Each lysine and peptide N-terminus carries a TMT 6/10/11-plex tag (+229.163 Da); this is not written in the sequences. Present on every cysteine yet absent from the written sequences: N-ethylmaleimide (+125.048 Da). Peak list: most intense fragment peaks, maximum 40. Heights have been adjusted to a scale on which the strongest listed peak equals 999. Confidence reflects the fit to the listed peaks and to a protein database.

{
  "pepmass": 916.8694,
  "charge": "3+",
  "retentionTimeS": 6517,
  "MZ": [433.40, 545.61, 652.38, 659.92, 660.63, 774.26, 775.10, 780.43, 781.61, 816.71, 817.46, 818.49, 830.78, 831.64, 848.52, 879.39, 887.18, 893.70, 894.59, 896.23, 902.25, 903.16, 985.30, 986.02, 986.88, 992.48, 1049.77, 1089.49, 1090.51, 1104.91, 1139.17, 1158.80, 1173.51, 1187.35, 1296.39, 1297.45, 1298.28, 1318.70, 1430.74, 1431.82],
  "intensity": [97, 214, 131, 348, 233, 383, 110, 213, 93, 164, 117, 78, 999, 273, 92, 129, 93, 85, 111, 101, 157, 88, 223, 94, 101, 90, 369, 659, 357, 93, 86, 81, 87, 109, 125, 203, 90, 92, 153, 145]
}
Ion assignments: 433.40 = y2 +GK, 780.43 = y5 +AFQ(deam), 992.48 = y7 +PD, 1089.49 = y8 +P, 545.61 = y8(2+), 1430.74 = y11 +PML, 894.59 = y12(2+) +K, 652.38 = b3 +FFQ, 848.52 = b5 +PV, 1318.70 = b7 +LK, 659.92 = b7(2+), 774.26 = b9(2+) +PM, 830.78 = b10(2+) +L, 879.39 = b11(2+) +P, 985.30 = b13(2+) +PD, 1158.80 = b16(2+) +AFQ(deam), 1187.35 = b17(2+) +G, 781.61 = y5 M+1, 1090.51 = y8 M+1, 1431.82 = y11 M+1
Potential peptides:
  FFQPVLKPMLPPDAFQ(deam)GK: 95%
Modifications: deamidation on Q16; Chemical formula: C124[13C]12H209N24[15N]3O30S; Monoisotopic mass: 2747.5693 Da; Precursor mass error: +6.2 ppm; Matched intensity: 63%; Protein match: 2,4-dienoyl-CoA reductase [(3E)-enoyl-CoA-producing], mitochondrial (Decr1, Q9CQ62); Residues: 43-60; Organism: Mus musculus; Precursor neutral mass: 2747.586 Da; Order taken from the database: F1-Q3, P4-V5, P8-M9, P12-D13, A14-Q16

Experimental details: The biological material was derived from Mus musculus. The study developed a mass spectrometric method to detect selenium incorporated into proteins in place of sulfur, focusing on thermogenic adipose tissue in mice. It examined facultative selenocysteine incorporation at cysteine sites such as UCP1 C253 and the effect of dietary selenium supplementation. Protease: trypsin. Fragment spectra were generated by CID and measured on LTQ Orbitrap Velos. Fragments were measured at unit resolution, so match them within 0.5 m/z.